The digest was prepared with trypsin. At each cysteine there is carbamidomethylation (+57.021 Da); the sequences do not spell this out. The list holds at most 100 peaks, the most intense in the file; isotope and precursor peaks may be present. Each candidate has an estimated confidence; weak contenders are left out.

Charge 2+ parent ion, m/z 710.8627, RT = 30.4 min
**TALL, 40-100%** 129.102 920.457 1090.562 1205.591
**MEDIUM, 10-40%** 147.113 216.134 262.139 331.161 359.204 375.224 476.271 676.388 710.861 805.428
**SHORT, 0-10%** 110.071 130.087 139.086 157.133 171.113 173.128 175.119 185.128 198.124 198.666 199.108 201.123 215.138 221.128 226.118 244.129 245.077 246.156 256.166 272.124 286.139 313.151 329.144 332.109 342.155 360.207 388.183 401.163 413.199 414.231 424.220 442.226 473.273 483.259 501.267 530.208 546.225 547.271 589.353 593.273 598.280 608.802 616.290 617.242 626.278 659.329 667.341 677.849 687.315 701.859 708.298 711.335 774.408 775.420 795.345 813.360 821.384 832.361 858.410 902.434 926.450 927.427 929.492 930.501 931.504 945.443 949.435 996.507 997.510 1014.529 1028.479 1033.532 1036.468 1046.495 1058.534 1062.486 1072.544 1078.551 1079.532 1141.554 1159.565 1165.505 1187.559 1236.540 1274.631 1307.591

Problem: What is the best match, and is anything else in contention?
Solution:
#1 SKDGIDESLTLDK - 0.99

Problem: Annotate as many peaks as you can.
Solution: 129.10: y1-H2O | 130.09: y1-NH3 | 147.11: y1 | 171.11: GI internal | 173.13: SL-CO internal | 198.12: b2-H2O | 199.11: b2-NH3 | 201.12: SL internal | 215.14: LT internal | 216.13: b2 | 244.13: y2-H2O | 245.08: DE internal | 262.14: y2 | 286.14: DGI internal | 313.15: b3-H2O | 331.16: b3 | 332.11: DES internal | 375.22: y3 | 388.18: b4 | 473.27: a5 | 476.27: y4 | 483.26: b5-H2O | 501.27: b5 | 589.35: y5 | 598.28: b6-H2O | 616.29: b6 | 667.34: y12²⁺ | 676.39: y6 | 701.86: p-H2O²⁺ | 710.86: p²⁺ | 805.43: y7 | 832.36: b8 | 920.46: y8 | 945.44: b9 | 1028.48: b10-H2O | 1033.53: y9 | 1046.50: b10 | 1072.54: y10-H2O | 1090.56: y10 | 1205.59: y11

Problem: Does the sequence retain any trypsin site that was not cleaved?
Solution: 1, namely after K2.